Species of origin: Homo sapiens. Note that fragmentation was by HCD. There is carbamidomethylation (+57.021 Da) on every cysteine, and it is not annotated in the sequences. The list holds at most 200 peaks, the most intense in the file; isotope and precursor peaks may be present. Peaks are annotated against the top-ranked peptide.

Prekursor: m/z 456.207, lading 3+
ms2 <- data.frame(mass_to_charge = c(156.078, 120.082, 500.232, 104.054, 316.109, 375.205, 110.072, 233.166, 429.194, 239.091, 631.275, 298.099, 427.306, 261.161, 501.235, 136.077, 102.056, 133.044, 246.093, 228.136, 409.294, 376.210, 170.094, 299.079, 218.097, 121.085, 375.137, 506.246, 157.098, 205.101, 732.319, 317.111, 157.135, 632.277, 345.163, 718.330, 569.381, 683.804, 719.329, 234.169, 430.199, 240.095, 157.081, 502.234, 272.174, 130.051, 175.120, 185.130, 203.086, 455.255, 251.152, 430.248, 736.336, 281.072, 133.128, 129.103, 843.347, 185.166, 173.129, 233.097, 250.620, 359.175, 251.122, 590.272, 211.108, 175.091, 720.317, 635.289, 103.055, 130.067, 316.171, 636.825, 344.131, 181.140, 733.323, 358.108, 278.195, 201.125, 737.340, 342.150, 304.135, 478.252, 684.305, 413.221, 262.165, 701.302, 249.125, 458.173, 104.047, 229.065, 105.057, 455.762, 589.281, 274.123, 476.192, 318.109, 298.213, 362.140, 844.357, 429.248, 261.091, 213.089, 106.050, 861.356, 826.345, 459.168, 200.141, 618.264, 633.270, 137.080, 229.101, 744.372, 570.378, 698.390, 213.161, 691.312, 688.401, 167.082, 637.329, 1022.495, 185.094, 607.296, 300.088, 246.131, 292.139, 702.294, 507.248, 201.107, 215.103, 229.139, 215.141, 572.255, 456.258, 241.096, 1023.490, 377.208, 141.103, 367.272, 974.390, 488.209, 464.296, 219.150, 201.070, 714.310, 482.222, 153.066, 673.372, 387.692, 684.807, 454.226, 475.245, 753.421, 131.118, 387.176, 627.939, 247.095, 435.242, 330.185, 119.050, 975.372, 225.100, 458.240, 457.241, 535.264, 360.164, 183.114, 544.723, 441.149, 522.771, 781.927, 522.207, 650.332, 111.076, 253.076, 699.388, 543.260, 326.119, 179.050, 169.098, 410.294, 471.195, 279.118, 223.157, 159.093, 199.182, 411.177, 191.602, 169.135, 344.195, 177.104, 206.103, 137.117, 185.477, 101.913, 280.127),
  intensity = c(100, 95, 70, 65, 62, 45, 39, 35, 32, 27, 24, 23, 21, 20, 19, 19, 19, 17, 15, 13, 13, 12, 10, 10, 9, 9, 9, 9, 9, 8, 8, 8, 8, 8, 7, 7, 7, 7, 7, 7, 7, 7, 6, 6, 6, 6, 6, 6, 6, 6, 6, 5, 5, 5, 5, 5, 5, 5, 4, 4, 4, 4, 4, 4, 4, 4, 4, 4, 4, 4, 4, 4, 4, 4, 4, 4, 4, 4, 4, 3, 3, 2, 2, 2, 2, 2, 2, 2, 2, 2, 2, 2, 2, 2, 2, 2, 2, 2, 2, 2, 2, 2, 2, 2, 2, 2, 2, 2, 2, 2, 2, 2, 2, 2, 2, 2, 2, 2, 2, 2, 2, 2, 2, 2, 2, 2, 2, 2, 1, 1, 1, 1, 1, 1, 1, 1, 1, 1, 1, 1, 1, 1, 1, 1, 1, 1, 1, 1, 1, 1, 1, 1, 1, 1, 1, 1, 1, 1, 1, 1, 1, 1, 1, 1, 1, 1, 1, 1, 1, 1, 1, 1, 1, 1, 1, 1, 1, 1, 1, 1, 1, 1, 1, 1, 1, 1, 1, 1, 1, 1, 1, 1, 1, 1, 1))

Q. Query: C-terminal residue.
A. That is histidine (H).

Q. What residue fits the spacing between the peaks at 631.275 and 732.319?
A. They sit 101.044 apart, and that matches threonine (T) (residue mass 101.048).

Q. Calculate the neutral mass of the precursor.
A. The expression (m/z − 1.00728) × 3 evaluates to 1365.599 Da.

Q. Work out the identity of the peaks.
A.
102.056 → imm(E)
104.054 → imm(M)
105.057 → imm(M) iso1
110.072 → imm(H)
111.076 → imm(H) iso1
120.082 → imm(F)
121.085 → imm(F) iso1
133.044 → imm(C(cam))
156.078 → y1+
157.081 → y1+ iso1
157.135 → int. AL-CO
175.091 → int. MA-CO
185.130 → int. AL
200.141 → int. LN-CO
203.086 → int. MA
205.101 → int. TM-CO
206.103 → int. TM-CO iso1
215.103 → y3++
218.097 → int. NM-CO
228.136 → int. LN
229.139 → int. LN iso1
233.097 → int. TM
233.166 → a2+
234.169 → a2+ iso1
246.093 → int. NM
246.131 → int. LC-CO
247.095 → int. NM iso1
250.620 → y4++
261.091 → int. ME
261.161 → b2+
262.165 → b2+ iso1
274.123 → int. LC
298.099 → y2-H2O+
304.135 → int. TMA
316.109 → y2+
316.171 → int. MAL
317.111 → y2+ iso1
344.131 → int. MET-H2O
345.163 → int. ALC
359.175 → int. LNM
362.140 → int. MET
375.137 → int. NME
375.205 → b3+
376.210 → b3+ iso1
429.194 → y3+
430.199 → y3+ iso1
478.252 → a4+
482.222 → y4-H2O+
500.232 → y4+
501.235 → y4+ iso1
502.234 → y4+ iso2
506.246 → b4+
507.248 → b4+ iso1
544.723 → y9-H2O++
607.296 → a5+
618.264 → b5-NH3+
631.275 → y5+
632.277 → y5+ iso1
635.289 → b5+
683.804 → prec++
684.305 → prec++ iso1
684.807 → prec++ iso2
714.310 → y6-H2O+
718.330 → b6-H2O+
732.319 → y6+
733.323 → y6+ iso1
736.336 → b6+
737.340 → b6+ iso1
843.347 → y7-H2O+
844.357 → y7-H2O+ iso1
861.356 → y7+
974.390 → y8-H2O+

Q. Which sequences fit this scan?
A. FLNMETMALCH (0.99)